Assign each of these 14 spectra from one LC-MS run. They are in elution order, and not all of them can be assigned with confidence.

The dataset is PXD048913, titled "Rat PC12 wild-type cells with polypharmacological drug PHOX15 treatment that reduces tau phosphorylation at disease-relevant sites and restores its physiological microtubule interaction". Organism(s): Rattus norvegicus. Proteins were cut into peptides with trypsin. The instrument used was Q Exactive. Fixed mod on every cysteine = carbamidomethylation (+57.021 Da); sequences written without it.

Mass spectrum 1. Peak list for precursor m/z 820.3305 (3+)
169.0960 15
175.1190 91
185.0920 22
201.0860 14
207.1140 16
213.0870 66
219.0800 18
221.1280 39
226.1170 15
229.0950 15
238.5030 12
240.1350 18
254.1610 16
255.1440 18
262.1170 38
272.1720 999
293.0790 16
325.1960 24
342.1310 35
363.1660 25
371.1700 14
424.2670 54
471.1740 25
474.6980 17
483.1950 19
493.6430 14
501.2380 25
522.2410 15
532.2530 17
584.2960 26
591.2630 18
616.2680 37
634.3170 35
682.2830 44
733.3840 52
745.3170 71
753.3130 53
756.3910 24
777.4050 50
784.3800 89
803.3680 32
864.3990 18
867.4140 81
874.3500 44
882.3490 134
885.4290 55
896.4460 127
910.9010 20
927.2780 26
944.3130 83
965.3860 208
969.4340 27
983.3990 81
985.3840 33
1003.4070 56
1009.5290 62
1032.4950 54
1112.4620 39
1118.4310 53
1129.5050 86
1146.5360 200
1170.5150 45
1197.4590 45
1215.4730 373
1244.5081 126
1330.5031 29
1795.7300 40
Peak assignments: 175.1190 y1, 272.1720 y2, 501.2380 y4, 616.2680 y5, 745.3170 y6, 874.3500 y7, 1003.4070 y8, 1118.4310 y9, 1215.4730 y10, 522.2410 b4, 682.2830 b5, 753.3130 b6, 882.3490 b7, 983.3990 b8, 1244.5081 b10, 254.1610 y2-H2O, 255.1440 y2-NH3, 985.3840 y8-H2O, 1197.4590 y10-H2O, 325.1960 b3-H3PO4, 424.2670 b4-H3PO4, 584.2960 b5-H3PO4, 784.3800 b7-H3PO4, 885.4290 b8-H3PO4, 965.3860 b8-H2O, 483.1950 b8-H2O(2+), 1032.4950 b9-H3PO4, 1112.4620 b9-H2O, 1146.5360 b10-H3PO4, 185.0920 internal PD-CO, 201.0860 internal AE, 213.0870 internal PD, 262.1170 internal FN, 342.1310 internal PDE, 363.1660 internal TFN, 471.1740 internal PDEE
Potential peptides:
1. RVS(+79.97)VCAETFNPDEEEDNDPR 95%
Molecular formula: C96H148N29O43PS | Error: -1.9 ppm | Measured neutral mass: 2457.970 Da

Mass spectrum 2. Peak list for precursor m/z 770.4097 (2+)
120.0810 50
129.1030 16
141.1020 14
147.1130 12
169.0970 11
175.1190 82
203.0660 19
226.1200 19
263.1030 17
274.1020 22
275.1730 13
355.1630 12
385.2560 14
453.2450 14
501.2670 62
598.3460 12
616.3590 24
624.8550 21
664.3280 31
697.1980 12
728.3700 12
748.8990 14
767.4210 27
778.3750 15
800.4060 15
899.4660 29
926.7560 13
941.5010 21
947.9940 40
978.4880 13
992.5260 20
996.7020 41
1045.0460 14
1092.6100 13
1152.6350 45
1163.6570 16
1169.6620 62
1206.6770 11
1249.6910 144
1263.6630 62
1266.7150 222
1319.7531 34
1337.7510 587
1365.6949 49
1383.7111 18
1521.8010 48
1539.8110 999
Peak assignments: 175.1190 y1, 1169.6620 y10, 1266.7150 y11, 1337.7510 y12, 203.0660 b2, 274.1020 b3, 1365.6949 b13, 598.3460 y5-H2O, 728.3700 y6-NH3, 1152.6350 y10-NH3, 1249.6910 y11-NH3, 624.8550 y11-H2O(2+), 1319.7531 y12-H2O, 664.3280 b7-H2O, 1539.8110 p, 141.1020 internal AP-CO, 169.0970 internal AP
Potential peptides:
1. SDAPPLTLEGIRDR 90%
Molecular formula: C65H110N20O23 | Error: -0.3 ppm | Measured neutral mass: 1538.805 Da | Peptide ends: one end was not made by the enzyme

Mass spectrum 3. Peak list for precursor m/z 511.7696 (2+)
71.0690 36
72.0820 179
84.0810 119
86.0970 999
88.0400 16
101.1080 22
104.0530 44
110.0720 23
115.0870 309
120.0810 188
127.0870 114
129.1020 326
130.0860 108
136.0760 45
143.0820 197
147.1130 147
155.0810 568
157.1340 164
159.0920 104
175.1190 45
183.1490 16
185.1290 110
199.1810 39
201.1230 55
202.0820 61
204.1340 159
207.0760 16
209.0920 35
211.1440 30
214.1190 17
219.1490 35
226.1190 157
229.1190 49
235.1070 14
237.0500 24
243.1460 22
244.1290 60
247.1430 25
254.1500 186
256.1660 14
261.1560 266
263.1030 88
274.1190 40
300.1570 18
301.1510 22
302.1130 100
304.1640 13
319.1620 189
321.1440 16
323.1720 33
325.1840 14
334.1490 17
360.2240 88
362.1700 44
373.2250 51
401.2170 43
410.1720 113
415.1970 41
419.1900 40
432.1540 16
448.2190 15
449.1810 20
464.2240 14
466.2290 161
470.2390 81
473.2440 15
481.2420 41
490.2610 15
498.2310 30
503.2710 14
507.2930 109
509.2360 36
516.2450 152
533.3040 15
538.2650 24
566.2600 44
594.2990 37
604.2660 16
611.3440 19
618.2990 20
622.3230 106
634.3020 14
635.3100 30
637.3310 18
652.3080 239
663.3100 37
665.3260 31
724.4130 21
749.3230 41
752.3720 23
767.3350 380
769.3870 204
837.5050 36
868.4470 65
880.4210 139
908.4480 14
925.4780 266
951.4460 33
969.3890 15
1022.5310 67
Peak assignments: 147.1130 y1, 261.1560 y2, 360.2240 y3, 507.2930 y4, 622.3230 y5, 769.3870 y6, 868.4470 y7, 925.4780 y8, 155.0810 b2, 254.1500 b3, 401.2170 b4, 516.2450 b5, 663.3100 b6, 129.1020 y1-H2O, 130.0860 y1-NH3, 243.1460 y2-H2O, 244.1290 y2-NH3, 490.2610 y4-NH3, 908.4480 y8-NH3, 498.2310 b5-H2O, 127.0870 a2, 373.2250 a4, 1022.5310 p, 304.1640 internal GVF, 362.1700 internal VFD, 410.1720 internal FDF, 419.1900 internal GVFD, 509.2360 internal VFDF, 72.0820 Imm-V, 84.0810 Imm-K-NH3, 88.0400 Imm-D, 101.1080 Imm-K, 120.0810 Imm-F
Potential peptides:
1. PGVFDFVNK 99%
Molecular formula: C49H71N11O13 | Error: +1.3 ppm | Measured neutral mass: 1021.525 Da

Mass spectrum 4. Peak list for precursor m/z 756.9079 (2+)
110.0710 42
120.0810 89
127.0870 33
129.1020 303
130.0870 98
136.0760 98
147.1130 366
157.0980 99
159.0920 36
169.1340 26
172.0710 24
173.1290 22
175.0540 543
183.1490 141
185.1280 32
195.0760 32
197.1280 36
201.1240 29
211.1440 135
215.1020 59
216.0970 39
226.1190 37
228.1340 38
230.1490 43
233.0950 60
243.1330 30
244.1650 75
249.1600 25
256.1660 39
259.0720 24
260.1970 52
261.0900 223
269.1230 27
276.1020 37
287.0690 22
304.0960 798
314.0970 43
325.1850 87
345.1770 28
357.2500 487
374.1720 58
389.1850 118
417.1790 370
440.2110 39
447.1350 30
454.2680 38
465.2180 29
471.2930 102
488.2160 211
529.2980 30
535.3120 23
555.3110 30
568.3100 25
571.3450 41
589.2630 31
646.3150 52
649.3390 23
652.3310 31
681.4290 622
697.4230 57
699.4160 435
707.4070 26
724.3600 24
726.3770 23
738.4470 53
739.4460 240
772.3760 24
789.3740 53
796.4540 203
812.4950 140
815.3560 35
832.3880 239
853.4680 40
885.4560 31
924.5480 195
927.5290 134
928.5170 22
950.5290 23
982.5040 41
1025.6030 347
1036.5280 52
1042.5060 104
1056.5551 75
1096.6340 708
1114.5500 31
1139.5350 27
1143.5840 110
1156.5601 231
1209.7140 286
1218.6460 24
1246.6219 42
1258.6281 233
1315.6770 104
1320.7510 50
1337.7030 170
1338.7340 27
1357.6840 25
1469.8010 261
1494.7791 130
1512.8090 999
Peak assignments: 147.1130 y1, 260.1970 y2, 357.2500 y3, 471.2930 y4, 681.4290 y6, 796.4540 y7, 924.5480 y8, 1025.6030 y9, 1096.6340 y10, 1209.7140 y11, 175.0540 b1, 304.0960 b2, 417.1790 b3, 488.2160 b4, 589.2630 b5, 832.3880 b7, 465.2180 b8(2+), 1042.5060 b9, 1156.5601 b10, 129.1020 y1-H2O, 130.0870 y1-NH3, 454.2680 y4-NH3, 1320.7510 y12-H2O, 815.3560 b7-NH3, 1139.5350 b10-NH3, 276.1020 a2, 389.1850 a3, 1512.8090 p, 183.1490 internal PL-CO, 185.1280 internal IA, 211.1440 internal PL, 228.1340 internal LN, 230.1490 internal TK, 243.1330 internal EI, 325.1850 internal PLN, 345.1770 internal TKD, 440.2110 internal DPLN
Potential peptides:
1. (+43.01)-MEIATKDPLNPIK 90%
Molecular formula: C66H113N17O21S | Error: -0.3 ppm | Measured neutral mass: 1511.801 Da

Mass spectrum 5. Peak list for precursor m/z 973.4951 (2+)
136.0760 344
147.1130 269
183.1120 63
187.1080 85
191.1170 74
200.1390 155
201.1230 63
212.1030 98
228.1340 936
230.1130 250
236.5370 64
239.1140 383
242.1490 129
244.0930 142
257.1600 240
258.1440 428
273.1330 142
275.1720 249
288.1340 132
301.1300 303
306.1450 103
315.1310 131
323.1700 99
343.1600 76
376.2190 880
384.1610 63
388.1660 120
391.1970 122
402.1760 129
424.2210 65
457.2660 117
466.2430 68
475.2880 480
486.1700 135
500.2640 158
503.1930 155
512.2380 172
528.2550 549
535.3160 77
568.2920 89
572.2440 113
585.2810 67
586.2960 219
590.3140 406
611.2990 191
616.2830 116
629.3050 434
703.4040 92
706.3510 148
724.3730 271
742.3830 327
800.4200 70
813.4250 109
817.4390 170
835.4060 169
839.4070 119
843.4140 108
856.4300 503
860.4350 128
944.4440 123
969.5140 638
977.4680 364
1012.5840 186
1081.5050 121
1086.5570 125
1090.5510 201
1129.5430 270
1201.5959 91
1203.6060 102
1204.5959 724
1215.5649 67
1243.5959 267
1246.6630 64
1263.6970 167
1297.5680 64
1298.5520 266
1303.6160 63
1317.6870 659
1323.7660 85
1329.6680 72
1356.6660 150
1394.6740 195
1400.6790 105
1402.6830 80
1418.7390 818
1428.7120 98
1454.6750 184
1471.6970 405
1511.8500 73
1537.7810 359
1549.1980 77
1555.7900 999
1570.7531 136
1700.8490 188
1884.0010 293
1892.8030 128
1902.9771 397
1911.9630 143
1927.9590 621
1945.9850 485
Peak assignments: 147.1130 y1, 275.1720 y2, 376.2190 y3, 475.2880 y4, 590.3140 y5, 703.4040 y6, 817.4390 y7, 977.4680 y8, 1090.5510 y9, 1204.5959 y10, 1317.6870 y11, 1418.7390 y12, 1555.7900 y13, 228.1340 b2, 391.1970 b3, 528.2550 b4, 629.3050 b5, 742.3830 b6, 856.4300 b7, 969.5140 b8, 1129.5430 b9, 1243.5959 b10, 1356.6660 b11, 1471.6970 b12, 1570.7531 b13, 257.1600 y2-H2O, 258.1440 y2-NH3, 800.4200 y7-NH3, 1537.7810 y13-H2O, 1700.8490 y14-H2O, 611.2990 b5-H2O, 724.3730 b6-H2O, 839.4070 b7-NH3, 1454.6750 b12-NH3, 200.1390 a2, 500.2640 a4, 1945.9850 p, 183.1120 internal VT-H2O, 201.1230 internal VT, 212.1030 internal TQ-H2O, 230.1130 internal TQ, 239.1140 internal HT, 273.1330 internal YH-CO, 301.1300 internal YH, 343.1600 internal NID, 388.1660 internal NLC, 402.1760 internal YHT, 466.2430 internal HTLN, 503.1930 internal CNID, 136.0760 Imm-Y
Potential peptides:
1. (+43.01)-AIYHTLNLCNIDVTQK 85%
2. something unlisted 15%
Molecular formula: C84H136N24O27S | Error: +1.5 ppm | Measured neutral mass: 1944.976 Da

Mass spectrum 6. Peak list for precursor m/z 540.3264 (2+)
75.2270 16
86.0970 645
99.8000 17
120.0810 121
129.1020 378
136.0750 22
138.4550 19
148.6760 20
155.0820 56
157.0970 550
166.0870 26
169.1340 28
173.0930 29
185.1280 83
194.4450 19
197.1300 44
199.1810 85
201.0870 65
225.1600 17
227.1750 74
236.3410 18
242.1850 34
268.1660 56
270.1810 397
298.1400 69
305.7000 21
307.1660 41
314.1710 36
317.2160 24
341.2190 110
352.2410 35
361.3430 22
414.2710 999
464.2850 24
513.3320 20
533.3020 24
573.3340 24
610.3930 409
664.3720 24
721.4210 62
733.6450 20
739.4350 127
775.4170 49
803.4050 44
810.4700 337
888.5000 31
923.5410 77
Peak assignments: 317.2160 y3, 414.2710 y4, 610.3930 y6, 305.7000 y6(2+), 739.4350 y7, 810.4700 y8, 157.0970 b1, 270.1810 b2, 341.2190 b3, 721.4210 y7-H2O, 129.1020 a1, 242.1850 a2, 155.0820 internal PG, 169.1340 internal PV-CO, 173.0930 internal AE-CO, 185.1280 internal LA, 197.1300 internal PV, 201.0870 internal AE, 268.1660 internal PGI, 298.1400 internal AEP, 314.1710 internal LAE, 464.2850 internal PVPGI, 86.0970 Imm-L/I
Potential peptides:
1. (+43.01)-LLAEPVPGIK 90%
Molecular formula: C50H86N12O14 | Error: -0.4 ppm | Measured neutral mass: 1078.638 Da

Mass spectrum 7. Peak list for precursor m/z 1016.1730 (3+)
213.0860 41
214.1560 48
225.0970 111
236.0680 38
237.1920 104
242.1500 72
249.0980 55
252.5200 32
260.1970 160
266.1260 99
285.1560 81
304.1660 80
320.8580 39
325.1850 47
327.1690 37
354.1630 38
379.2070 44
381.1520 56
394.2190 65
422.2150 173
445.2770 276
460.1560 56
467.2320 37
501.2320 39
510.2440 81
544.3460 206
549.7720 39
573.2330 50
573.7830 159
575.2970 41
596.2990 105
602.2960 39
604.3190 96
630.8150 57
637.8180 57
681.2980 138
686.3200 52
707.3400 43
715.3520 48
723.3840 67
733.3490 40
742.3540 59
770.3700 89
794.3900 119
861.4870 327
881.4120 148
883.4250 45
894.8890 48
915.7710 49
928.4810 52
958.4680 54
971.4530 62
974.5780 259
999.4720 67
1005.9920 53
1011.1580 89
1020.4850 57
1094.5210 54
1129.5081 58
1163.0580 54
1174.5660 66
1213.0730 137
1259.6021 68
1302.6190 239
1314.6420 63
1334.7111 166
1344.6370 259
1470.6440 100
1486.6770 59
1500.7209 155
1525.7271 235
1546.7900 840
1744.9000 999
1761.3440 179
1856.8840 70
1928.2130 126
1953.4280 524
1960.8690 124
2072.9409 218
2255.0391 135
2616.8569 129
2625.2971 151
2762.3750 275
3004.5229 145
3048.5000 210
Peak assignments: 260.1970 y2, 445.2770 y4, 544.3460 y5, 861.4870 y8, 974.5780 y9, 1334.7111 y12, 1546.7900 y14, 1744.9000 y16, 2625.2971 y24, 2762.3750 y25, 285.1560 b2, 422.2150 b3, 723.3840 b6, 1174.5660 b10, 1302.6190 b11, 1500.7209 b13, 2072.9409 b18, 604.3190 b5-H2O, 1020.4850 b9-NH3, 510.2440 b9-H2O(2+), 742.3540 b13-NH3(2+), 2255.0391 b20-H2O, 394.2190 a3, 213.0860 internal PD, 214.1560 internal QL-CO, 225.0970 internal HS, 242.1500 internal QL, 266.1260 internal QH, 327.1690 internal QPT, 381.1520 internal QDH, 573.2330 internal PDSCI, 686.3200 internal PDSCII
Potential peptides:
1. (+43.01)-IQHSITAQDHQPTPDSCIISMVVGQLK 85%
2. something unlisted 15%
Molecular formula: C129H212N38O43S2 | Error: -1.3 ppm | Measured neutral mass: 3045.497 Da

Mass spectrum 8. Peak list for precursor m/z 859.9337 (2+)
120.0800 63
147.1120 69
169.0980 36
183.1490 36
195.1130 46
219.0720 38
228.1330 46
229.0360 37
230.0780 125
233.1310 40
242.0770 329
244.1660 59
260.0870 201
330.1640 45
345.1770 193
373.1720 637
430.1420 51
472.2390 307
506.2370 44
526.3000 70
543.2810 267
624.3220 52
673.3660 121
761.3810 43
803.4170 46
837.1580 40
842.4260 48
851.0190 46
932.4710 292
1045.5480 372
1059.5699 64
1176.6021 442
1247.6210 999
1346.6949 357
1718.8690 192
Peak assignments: 147.1120 y1, 803.4170 y6, 932.4710 y7, 1045.5480 y8, 1176.6021 y9, 1247.6210 y10, 624.3220 y10(2+), 1346.6949 y11, 260.0870 b2, 373.1720 b3, 472.2390 b4, 543.2810 b5, 242.0770 b2-H2O, 345.1770 a3, 1718.8690 p
Potential peptides:
1. (+43.01)-SELVAMLEEEELRK 90%
Molecular formula: C72H123N19O27S | Error: -1.6 ppm | Measured neutral mass: 1717.853 Da

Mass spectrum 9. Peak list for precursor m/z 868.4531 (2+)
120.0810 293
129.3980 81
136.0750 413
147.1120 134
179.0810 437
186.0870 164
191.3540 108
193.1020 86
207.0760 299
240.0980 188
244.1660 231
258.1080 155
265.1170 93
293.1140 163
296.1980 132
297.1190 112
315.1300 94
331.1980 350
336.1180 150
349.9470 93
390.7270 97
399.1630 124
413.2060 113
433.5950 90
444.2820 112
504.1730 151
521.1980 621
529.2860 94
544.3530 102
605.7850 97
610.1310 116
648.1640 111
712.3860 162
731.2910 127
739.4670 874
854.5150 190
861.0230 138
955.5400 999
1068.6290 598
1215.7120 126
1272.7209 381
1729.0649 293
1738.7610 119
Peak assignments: 147.1120 y1, 244.1660 y2, 331.1980 y3, 444.2820 y4, 739.4670 y7, 955.5400 y9, 1068.6290 y10, 1215.7120 y11, 1272.7209 y12, 207.0760 b1, 336.1180 b2, 521.1980 b4, 504.1730 b4-NH3, 179.0810 a1, 186.0870 internal QG, 240.0980 internal EQ-H2O, 258.1080 internal EQ, 296.1980 internal PVV, 297.1190 internal EQG-H2O, 315.1300 internal EQG, 413.2060 internal TDPV, 120.0810 Imm-F, 136.0750 Imm-Y
Potential peptides:
1. (+43.01)-YEQGFITDPVVLSPK 85%
2. something unlisted 15%
Molecular formula: C80H122N18O25 | Error: +5.1 ppm | Measured neutral mass: 1734.892 Da

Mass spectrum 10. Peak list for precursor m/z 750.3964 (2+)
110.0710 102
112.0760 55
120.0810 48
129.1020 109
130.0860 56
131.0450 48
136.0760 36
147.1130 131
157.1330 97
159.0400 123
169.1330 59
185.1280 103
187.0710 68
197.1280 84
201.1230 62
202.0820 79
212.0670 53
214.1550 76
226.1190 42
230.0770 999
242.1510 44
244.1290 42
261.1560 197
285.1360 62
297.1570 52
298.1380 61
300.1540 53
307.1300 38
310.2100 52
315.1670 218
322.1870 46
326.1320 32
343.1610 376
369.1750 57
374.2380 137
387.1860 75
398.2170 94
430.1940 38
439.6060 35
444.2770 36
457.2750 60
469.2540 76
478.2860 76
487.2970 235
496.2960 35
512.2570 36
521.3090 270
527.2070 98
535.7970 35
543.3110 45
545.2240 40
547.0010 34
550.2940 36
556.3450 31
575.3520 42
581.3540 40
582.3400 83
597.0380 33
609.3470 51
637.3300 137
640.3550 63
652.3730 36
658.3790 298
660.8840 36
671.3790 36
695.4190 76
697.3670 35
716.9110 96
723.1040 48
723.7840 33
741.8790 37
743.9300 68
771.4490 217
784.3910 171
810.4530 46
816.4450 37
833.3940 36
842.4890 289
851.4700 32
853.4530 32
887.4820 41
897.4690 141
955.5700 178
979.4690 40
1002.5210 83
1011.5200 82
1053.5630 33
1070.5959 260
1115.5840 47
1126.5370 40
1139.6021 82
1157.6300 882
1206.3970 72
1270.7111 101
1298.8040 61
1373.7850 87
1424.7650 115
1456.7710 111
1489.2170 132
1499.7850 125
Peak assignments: 147.1130 y1, 261.1560 y2, 374.2380 y3, 521.3090 y4, 771.4490 y6, 842.4890 y7, 955.5700 y8, 478.2860 y8(2+), 1070.5959 y9, 535.7970 y9(2+), 1157.6300 y10, 1270.7111 y11, 671.3790 y12(2+), 159.0400 b1, 230.0770 b2, 343.1610 b3, 430.1940 b4, 545.2240 b5, 979.4690 b9, 1126.5370 b10, 129.1020 y1-H2O, 130.0860 y1-NH3, 244.1290 y2-NH3, 1053.5630 y9-NH3, 212.0670 b2-H2O, 527.2070 b5-H2O, 131.0450 a1, 202.0820 a2, 315.1670 a3, 741.8790 p-NH3(2+), 1499.7850 p, 157.1330 internal AL-CO, 185.1280 internal AL, 201.1230 internal LS, 285.1360 internal HF, 300.1540 internal DLA, 322.1870 internal ALH, 387.1860 internal ALSD, 398.2170 internal LHF, 469.2540 internal ALHF, 512.2570 internal HFLN, 110.0710 Imm-H, 120.0810 Imm-F
Potential peptides:
1. (+43.01)-DALSDLALHFLNK 90%
Molecular formula: C67H106N18O21 | Error: +0.2 ppm | Measured neutral mass: 1498.778 Da

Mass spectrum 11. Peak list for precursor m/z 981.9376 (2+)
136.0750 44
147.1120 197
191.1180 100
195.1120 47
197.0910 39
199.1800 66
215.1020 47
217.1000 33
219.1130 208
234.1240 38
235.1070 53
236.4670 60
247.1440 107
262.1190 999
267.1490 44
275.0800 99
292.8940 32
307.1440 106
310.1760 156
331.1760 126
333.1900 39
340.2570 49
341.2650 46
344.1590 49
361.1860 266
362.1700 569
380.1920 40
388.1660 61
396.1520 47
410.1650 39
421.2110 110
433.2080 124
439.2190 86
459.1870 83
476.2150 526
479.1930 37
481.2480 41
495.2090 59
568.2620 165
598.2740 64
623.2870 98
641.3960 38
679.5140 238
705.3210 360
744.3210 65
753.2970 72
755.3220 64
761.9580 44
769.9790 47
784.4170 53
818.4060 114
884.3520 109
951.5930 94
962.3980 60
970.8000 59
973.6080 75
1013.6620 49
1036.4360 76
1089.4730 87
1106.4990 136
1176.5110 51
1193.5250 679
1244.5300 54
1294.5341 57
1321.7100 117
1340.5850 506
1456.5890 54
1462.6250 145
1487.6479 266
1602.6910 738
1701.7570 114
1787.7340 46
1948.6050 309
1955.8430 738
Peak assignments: 147.1120 y1, 310.1760 y2, 439.2190 y3, 568.2620 y4, 705.3210 y5, 818.4060 y6, 1106.4990 y8, 1193.5250 y9, 1340.5850 y10, 1602.6910 y12, 1701.7570 y13, 262.1190 b2, 361.1860 b3, 476.2150 b4, 623.2870 b5, 421.2110 y3-H2O, 1089.4730 y8-NH3, 1176.5110 y9-NH3, 234.1240 a2, 333.1900 a3, 215.1020 internal VD, 235.1070 internal FS, 247.1440 internal FV, 362.1700 internal FVD, 380.1920 internal LHE, 396.1520 internal HEE, 136.0750 Imm-Y
Potential peptides:
1. (+43.01)-AFVDFFSQCLHEEYK 80%
2. something unlisted 20%
Measured neutral mass: 1961.861 Da

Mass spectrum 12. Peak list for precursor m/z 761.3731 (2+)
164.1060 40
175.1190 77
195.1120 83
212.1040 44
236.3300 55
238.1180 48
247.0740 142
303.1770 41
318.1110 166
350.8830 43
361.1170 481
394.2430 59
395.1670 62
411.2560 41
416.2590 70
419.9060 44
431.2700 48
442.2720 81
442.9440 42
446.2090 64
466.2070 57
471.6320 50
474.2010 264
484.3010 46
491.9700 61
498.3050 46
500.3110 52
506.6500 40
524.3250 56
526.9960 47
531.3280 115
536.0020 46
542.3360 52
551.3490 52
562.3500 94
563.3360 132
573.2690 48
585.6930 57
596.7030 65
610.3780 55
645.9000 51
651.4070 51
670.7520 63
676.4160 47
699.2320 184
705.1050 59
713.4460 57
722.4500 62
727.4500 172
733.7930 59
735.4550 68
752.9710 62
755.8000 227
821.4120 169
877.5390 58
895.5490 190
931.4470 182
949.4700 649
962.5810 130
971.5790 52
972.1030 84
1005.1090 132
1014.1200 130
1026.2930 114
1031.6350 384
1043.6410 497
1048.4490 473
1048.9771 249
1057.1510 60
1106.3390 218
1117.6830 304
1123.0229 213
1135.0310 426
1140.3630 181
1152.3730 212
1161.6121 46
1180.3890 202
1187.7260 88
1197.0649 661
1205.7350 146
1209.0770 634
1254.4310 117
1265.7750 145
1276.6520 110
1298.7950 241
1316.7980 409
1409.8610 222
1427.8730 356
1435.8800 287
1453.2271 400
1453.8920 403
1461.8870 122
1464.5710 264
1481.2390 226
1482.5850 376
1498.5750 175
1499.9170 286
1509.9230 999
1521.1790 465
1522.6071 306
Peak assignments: 175.1190 y1, 303.1770 y2, 416.2590 y3, 563.3360 y4, 821.4120 y6, 949.4700 y7, 1161.6121 y9, 1276.6520 y10, 361.1170 b3, 474.2010 b4, 573.2690 b5, 446.2090 a4
Potential peptides:
1. (+43.01)-AMDLVQEEFLQR 40%
2. something unlisted 60%
Measured neutral mass: 1520.732 Da

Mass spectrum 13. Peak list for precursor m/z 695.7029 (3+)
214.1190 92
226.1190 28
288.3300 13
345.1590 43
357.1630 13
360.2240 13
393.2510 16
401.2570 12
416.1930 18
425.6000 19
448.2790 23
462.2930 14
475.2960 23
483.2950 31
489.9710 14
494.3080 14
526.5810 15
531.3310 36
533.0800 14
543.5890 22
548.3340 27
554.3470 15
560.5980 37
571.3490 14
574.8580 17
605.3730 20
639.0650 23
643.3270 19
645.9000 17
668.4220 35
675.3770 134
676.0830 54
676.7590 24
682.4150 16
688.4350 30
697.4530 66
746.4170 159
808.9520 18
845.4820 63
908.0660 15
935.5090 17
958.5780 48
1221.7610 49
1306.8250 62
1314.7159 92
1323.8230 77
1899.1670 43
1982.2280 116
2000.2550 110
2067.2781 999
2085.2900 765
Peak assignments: 675.3770 y7, 746.4170 y8, 845.4820 y9, 958.5780 y10, 1314.7159 y13, 214.1190 b2, 345.1590 b3, 416.1930 b4, 643.3270 b6
Potential peptides:
1. (+43.01)-VAMANIQPQMLVAGATSIAR 40%
2. something unlisted 60%
Measured neutral mass: 2084.087 Da

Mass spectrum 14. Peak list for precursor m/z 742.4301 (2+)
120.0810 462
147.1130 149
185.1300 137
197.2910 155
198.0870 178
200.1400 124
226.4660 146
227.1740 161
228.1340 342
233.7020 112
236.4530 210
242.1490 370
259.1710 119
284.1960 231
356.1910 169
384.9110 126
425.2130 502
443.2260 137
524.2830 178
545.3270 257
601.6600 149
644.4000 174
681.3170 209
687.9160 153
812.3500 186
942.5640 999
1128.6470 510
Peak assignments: 147.1130 y1, 545.3270 y5, 644.4000 y6, 942.5640 y9, 1128.6470 y11, 228.1340 b2, 356.1910 b3, 443.2260 b4, 425.2130 b4-H2O, 524.2830 b5-H2O, 200.1400 a2, 242.1490 internal LQ
Potential peptides:
1. (+43.01)-ALQSVGQIVGEVLK 85%
2. something unlisted 15%
Molecular formula: C65H114N18O21 | Error: +3.4 ppm | Measured neutral mass: 1482.846 Da